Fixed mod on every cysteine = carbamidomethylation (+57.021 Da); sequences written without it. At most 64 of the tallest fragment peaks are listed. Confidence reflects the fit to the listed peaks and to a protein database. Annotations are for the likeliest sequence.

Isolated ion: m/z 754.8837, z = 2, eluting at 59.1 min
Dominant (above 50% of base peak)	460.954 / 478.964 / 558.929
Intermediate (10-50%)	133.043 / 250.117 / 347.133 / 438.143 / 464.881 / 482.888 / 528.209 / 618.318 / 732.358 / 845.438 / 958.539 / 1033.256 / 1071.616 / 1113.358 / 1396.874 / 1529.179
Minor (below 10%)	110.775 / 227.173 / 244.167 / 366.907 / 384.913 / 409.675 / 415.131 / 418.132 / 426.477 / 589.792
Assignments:
244.167,y2 +PK
618.318,y5 +PYN
732.358,y6 +N
845.438,y7 +L
958.539,y8 +I
1071.616,y9 +I
438.143,b3 +NYC
250.117,a2
133.043,immonium C(cam)
Putative IDs:
1. NYCIILNPYNPK (confident)
Chemical formula: C69H105N17O19S | Bond coverage: 6 of 11 | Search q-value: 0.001 | Measured neutral mass: 1507.753 Da | Residues whose order the peaks leave open: N1-C3, P8-N10, P11-K12

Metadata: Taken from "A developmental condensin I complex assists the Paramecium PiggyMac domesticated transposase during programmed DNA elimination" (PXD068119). organism=Paramecium tetraurelia. The proteins had been digested by trypsin. The instrument in this experiment was timsTOF Pro 2.